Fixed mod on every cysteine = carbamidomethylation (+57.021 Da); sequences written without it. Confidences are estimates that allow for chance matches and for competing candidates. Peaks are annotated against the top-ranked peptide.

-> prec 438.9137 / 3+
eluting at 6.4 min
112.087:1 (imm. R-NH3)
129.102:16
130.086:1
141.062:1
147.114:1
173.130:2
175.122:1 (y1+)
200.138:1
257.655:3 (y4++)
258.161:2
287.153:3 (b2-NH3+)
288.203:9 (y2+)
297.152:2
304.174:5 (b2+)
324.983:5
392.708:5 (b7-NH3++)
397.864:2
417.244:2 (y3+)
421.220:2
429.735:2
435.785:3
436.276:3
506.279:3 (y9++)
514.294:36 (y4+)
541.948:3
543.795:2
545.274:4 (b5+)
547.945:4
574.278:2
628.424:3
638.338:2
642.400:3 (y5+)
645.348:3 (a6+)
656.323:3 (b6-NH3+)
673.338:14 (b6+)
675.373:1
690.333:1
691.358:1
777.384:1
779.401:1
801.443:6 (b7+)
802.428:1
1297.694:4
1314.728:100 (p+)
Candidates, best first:
  FRPSGQKPELR (very high)
Modifications: none | Molecular formula: C58H95N19O16 | Mass error: -0.9 ppm | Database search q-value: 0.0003 | Order not shown by the fragments: F1-R2, P3-G5

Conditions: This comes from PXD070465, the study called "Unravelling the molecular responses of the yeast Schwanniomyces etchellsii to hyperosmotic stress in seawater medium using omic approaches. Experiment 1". Conditions of this sample: organism: Schwanniomyces etchellsii; strain: CECT 11406; material: yeast cells. Enzyme: trypsin. The experiment used TripleTOF 6600+ as its mass spectrometer.